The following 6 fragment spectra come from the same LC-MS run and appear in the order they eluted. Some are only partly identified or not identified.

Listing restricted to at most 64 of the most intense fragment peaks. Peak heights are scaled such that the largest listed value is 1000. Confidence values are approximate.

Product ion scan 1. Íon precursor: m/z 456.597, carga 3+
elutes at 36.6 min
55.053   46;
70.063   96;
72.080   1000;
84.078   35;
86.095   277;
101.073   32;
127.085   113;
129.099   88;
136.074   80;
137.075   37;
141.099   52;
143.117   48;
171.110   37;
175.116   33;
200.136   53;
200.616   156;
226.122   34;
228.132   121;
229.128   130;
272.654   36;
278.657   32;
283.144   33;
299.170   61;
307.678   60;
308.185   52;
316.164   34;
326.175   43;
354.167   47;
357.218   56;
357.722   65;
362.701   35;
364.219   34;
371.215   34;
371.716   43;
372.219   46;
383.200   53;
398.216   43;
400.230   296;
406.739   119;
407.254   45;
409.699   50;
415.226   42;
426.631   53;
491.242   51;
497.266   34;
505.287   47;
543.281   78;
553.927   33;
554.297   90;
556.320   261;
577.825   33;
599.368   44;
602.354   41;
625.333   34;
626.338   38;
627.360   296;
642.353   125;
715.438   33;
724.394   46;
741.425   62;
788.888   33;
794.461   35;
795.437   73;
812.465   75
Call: LNSGK[Carbamyl]VVAVGPGAR
Assignment confidence: fairly confident
Assigned peaks:
- 70.063: imm P
- 72.080: imm V
- 86.095: imm L/I
- 175.116: y1
- 200.136: a2
- 200.616: y4++
- 228.132: b2
- 229.128: y5++
- 362.701: b7-NH3++
- 371.215: b7++
- 383.200: y4-NH3
- 398.216: b8-NH3++
- 400.230: y4
- 406.739: b8++
- 415.226: internal-SGK[Carbamyl]V
- 543.281: b5
- 556.320: y6
- 625.333: b6-NH3
- 627.360: y7
- 642.353: b6
- 724.394: b7-NH3
- 741.425: b7
- 794.461: b8-H2O
- 795.437: b8-NH3
- 812.465: b8

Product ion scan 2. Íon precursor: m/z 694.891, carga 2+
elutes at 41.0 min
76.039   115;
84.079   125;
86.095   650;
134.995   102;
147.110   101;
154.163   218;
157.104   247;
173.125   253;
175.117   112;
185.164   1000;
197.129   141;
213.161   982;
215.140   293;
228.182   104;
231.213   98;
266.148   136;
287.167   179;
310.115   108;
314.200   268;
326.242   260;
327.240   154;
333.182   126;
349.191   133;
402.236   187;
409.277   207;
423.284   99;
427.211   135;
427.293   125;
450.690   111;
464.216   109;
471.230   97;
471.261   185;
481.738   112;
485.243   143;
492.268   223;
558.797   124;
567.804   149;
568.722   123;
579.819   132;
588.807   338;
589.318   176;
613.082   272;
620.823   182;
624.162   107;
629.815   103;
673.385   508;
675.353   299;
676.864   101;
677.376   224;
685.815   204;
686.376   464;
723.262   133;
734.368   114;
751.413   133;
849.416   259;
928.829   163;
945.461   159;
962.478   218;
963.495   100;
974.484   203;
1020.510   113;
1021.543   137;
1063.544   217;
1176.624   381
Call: IVLTIDNQSSK[Carbamyl]K
Assignment confidence: leaning
Alternatives: IVLTIDNQSSKK[Carbamyl] [doubtful]
Positional isomers that this scan does not fully resolve.
Assigned peaks for the leading candidate:
- 86.095: imm L/I
- 147.110: y1
- 185.164: a2
- 197.129: internal-LT-H2O
- 213.161: b2
- 215.140: internal-LT
- 326.242: b3
- 409.277: b4-H2O
- 427.293: b4
- 579.819: y10-H2O++
- 588.807: y10++
- 686.376: precursor-NH3++
- 734.368: y6
- 849.416: y7
- 945.461: y8-NH3
- 962.478: y8
- 1063.544: y9
- 1176.624: y10

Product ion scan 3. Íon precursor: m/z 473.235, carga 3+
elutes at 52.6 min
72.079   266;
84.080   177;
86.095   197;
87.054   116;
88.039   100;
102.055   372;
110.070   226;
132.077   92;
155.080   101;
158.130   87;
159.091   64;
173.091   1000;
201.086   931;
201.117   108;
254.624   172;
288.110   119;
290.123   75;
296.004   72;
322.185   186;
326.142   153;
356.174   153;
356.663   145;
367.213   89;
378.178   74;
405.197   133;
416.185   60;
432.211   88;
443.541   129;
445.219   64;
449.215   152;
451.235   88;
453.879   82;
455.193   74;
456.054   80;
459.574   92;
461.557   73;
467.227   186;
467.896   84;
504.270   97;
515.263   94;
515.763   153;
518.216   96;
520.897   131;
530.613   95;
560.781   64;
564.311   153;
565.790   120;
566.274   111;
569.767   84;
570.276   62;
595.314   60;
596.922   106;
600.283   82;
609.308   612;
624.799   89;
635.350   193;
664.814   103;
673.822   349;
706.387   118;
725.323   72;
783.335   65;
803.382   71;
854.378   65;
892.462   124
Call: no peptide assigned

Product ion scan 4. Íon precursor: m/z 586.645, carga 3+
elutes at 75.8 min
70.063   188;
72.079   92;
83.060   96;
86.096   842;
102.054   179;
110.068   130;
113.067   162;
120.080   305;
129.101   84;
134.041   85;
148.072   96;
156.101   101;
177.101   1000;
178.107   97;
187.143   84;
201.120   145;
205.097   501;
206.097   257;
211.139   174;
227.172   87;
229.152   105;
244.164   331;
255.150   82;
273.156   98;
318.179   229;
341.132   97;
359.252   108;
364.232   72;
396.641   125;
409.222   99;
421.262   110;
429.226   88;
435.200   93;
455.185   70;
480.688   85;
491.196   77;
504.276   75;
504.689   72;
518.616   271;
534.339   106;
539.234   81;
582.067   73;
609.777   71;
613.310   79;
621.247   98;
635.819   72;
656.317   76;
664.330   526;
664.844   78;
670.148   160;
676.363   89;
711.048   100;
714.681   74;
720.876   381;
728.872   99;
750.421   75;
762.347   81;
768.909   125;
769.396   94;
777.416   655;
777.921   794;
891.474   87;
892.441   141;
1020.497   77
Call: GFLLGHLQSEGLDFPK
Assignment confidence: confident
Assigned peaks:
- 70.063: imm P
- 86.096: imm L/I
- 102.054: imm E
- 110.068: imm H
- 120.080: imm F
- 129.101: y1-H2O
- 177.101: a2
- 205.097: b2
- 227.172: internal-LL
- 244.164: y2
- 318.179: b3
- 518.616: y14+++
- 635.819: y11++
- 664.330: y12++
- 676.363: y6
- 720.876: y13++
- 768.909: y14-NH3++
- 777.416: y14++
- 777.921: y14++ M+1
- 892.441: y8
- 1020.497: y9

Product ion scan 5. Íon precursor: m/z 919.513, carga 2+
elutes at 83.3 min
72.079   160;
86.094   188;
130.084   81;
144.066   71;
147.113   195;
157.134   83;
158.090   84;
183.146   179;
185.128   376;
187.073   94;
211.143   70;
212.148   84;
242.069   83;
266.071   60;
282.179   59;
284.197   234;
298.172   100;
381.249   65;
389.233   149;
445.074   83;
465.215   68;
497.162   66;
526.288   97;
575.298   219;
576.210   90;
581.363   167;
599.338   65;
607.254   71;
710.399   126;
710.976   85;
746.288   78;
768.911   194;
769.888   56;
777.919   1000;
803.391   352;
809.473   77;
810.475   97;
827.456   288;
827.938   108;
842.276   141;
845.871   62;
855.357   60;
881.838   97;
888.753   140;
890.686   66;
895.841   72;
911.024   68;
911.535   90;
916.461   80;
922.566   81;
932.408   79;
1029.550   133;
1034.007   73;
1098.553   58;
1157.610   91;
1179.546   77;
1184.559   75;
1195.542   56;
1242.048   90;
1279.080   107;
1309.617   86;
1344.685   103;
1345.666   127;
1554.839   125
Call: ALVPLSEVLINNGELEK
Assignment confidence: confident
Assigned peaks:
- 72.079: imm V
- 86.094: imm L/I
- 130.084: y1-NH3
- 147.113: y1
- 157.134: a2
- 183.146: internal-PL-CO
- 185.128: b2
- 211.143: internal-PL
- 284.197: b3
- 298.172: internal-PLS
- 381.249: b4
- 389.233: y3
- 526.288: internal-PLSEV
- 575.298: y5
- 581.363: b6
- 710.399: b7
- 768.911: y14-H2O++
- 777.919: y14++
- 803.391: y7
- 809.473: b8
- 827.456: y15++
- 916.461: y8
- 922.566: b9
- 1029.550: y9
- 1344.685: y12
- 1554.839: y14

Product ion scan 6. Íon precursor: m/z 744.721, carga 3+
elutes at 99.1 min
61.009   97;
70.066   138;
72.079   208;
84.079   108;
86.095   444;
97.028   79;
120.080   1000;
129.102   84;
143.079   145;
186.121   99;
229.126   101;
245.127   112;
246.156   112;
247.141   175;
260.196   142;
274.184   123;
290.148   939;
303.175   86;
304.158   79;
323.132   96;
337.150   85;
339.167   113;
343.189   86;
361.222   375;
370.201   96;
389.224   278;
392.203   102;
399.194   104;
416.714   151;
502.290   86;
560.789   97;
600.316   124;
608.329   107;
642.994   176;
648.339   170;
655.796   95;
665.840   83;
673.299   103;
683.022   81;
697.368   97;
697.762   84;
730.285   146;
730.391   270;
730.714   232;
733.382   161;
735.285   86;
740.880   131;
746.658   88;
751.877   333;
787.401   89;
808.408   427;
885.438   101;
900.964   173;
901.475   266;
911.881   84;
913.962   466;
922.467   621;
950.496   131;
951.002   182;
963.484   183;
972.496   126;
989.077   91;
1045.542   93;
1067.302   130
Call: AAFVGK[Carbamyl]LGDDEFGHMLAGILK
Assignment confidence: tentative
Assigned peaks:
- 72.079: imm V
- 86.095: imm L/I
- 120.080: imm F
- 129.102: y1-H2O
- 143.079: b2
- 229.126: internal-GK[Carbamyl]
- 247.141: internal-FV
- 260.196: y2
- 290.148: b3
- 361.222: a4
- 389.224: b4
- 600.316: b6-NH3
- 608.329: y11++
- 648.339: y18+++
- 665.840: y12++
- 751.877: y14++
- 808.408: y15++
- 885.438: b9-NH3
- 913.962: y17-NH3++
- 922.467: y17++
- 963.484: y18-NH3++
- 1045.542: y19++

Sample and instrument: In terms of species, the sample is from Morus alba. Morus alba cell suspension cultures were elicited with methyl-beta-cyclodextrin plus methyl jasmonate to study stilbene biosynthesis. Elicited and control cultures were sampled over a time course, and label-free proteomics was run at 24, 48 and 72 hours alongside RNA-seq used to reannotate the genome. The sample: material: suspension culture cells; extract: total protein, phenol extraction, tryptic digest. The proteins were cleaved with trypsin. Spectra were acquired by CID fragmentation; the instrument was 6550 iFunnel Q-TOF LC/MS.